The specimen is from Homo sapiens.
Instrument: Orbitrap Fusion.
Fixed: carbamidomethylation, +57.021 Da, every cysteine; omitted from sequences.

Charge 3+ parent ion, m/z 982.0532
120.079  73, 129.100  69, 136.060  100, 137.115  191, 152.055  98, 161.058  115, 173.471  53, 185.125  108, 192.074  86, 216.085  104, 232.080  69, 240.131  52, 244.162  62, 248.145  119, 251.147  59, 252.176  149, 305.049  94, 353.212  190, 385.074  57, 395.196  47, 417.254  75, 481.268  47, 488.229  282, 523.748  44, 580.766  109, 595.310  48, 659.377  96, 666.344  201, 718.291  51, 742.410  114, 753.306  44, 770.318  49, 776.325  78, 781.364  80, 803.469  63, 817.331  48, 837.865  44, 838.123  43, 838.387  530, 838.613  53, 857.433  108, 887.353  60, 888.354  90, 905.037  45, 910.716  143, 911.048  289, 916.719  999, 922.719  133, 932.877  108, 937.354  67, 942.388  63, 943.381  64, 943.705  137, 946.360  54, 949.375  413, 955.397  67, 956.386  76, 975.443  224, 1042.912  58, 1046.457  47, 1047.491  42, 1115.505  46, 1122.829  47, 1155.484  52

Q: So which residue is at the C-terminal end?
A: Arginine (R).

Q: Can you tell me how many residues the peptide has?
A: Its length is 24 residues.

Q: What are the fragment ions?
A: {"185.125": "y1", "353.212": "y3", "481.268": "y4", "595.310": "y5", "666.344": "y6", "781.364": "y7", "838.387": "y8", "975.443": "y9", "488.229": "y9^2", "523.748": "y10^2", "580.766": "y11^2", "718.291": "y13^2", "251.147": "b2", "417.254": "b3", "659.377": "b5", "817.331": "y15-H3PO4^2", "946.360": "y17-H3PO4^2", "742.410": "b6-H3PO4", "857.433": "b7-H3PO4", "949.375": "precursor-H3PO4^3"}

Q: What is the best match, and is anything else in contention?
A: LHR(+10.01)IET(+79.97)DEEES(+79.97)CDNAHGDANQPAR(+10.01)
Confidence in the match: 0.99
Alternatives: none in contention